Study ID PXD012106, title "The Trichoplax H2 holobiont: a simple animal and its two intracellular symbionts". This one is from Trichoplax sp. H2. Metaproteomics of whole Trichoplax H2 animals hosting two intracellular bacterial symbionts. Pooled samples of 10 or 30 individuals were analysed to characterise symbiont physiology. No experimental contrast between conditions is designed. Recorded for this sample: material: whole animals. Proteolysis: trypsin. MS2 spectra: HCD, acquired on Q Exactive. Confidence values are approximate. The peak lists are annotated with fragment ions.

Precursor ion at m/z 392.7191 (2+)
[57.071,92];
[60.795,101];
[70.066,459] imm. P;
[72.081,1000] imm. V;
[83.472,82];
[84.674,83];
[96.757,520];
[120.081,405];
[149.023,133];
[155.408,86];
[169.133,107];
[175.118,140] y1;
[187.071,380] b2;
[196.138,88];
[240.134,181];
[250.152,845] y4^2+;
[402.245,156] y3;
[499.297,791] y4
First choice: EGVPVQR (confidence 98%)
Mods: none
Chemical formula: C33H57N11O11
Share of listed intensity explained: 67%
Bond coverage: 4 of 6
Precursor neutral mass: 783.424 Da